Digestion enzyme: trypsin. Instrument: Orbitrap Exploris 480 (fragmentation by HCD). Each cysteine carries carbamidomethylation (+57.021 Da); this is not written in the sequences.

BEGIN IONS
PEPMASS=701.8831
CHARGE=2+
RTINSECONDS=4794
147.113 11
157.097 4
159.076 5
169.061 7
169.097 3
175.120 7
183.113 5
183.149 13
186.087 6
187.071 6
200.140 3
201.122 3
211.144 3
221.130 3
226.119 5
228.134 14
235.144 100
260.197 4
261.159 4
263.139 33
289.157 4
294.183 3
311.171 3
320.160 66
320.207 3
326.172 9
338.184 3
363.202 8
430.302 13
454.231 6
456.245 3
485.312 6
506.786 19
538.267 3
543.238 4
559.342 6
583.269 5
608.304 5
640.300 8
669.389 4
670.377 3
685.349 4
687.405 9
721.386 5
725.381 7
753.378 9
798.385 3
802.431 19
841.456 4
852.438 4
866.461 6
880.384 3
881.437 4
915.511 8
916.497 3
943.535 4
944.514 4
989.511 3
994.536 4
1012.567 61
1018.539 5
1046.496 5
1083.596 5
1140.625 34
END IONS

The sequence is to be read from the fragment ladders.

Precursor m/z 701.8831 at 2+ works out to 1401.752 Da neutral mass.

y-ion series, C-terminus onward, starting at 19.018 (water plus a proton):
y1 147.113: +128.095 = K
y2 260.197: +113.084 = L/I
y4 430.302: +170.105 = perhaps A + V, or G + L/I (order unknown)
y5 559.342: +129.040 = E
y6 687.405: +128.063 = Q
y7 802.431: +115.026 = D
y8 915.511: +113.080 = L/I
y9 1012.567: +97.056 = P
y10 1083.596: +71.029 = A
y11 1140.625: +57.029 = G
The last y ion falls 262.13 short of MH+, which corresponds to perhaps V + Y (order unknown)

b-ion series, N-terminus onward, starting at 1.007 (a proton):
b2 263.139: +262.132 = perhaps V + Y (order unknown)
b3 320.160: +57.021 = G

That gives (262.132 Da)GAPLDQE(170.105 Da)LK; these steps do not settle the rest. L = Leu or Ile.

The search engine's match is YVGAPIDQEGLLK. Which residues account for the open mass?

Gap 262.132 -> YV (262.132)
Gap 170.105 -> GL (170.106)
Whole peptide: calculated 1401.750 Da, measured 1401.752.

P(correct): 0.99
Peak annotations: 147.113 y1; 157.097 int VG; 159.076 int EG-CO; 169.061 int EG-H2O; 169.097 int AP; 183.149 int PI-CO; 187.071 int EG; 211.144 int PI; 226.119 int GAP; 228.134 int VGA; 235.144 a2; 260.197 y2; 263.139 b2; 320.160 b3; 326.172 int PID; 430.302 y4; 454.231 int PIDQ; 506.786 y9++; 559.342 y5; 583.269 int PIDQE; 669.389 y6-H2O; 670.377 y6-NH3; 687.405 y6; 802.431 y7; 915.511 y8; 1012.567 y9; 1083.596 y10; 1140.625 y11